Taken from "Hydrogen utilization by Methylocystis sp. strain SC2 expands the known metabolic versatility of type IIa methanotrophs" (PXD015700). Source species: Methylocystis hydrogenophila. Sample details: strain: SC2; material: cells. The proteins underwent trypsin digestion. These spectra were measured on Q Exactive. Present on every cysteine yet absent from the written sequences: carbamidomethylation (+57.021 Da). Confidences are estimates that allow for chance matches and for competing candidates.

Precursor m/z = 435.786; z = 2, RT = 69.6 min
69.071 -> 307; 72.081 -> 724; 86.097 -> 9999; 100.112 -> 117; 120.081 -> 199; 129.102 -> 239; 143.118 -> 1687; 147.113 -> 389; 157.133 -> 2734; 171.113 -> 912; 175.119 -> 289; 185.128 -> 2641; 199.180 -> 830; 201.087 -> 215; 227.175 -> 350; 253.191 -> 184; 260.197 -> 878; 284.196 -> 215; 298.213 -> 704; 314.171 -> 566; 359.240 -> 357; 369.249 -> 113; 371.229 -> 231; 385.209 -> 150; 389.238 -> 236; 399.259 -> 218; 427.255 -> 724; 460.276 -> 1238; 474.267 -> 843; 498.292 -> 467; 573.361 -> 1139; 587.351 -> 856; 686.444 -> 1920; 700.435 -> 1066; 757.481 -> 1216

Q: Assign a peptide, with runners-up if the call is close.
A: IALIAEIK 0.99

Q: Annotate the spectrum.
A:
- 86.097: imm. L/I
- 157.133: a2+
- 185.128: b2+
- 686.444: y6+
- 460.276: y4+
- 757.481: y7+
- 573.361: y5+
- 260.197: y2+
- 199.180: LI-CO internal
- 427.255: LIAE internal
- 298.213: b3+
- 314.171: IAE internal
- 147.113: y1+
- 227.175: LI internal
- 129.102: y1-H2O+
- 389.238: y3+
- 371.229: y3-H2O+
- 201.087: AE internal
- 369.249: ALIA internal

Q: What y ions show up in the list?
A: y1, y2, y3, y4, y5, y6 and y7.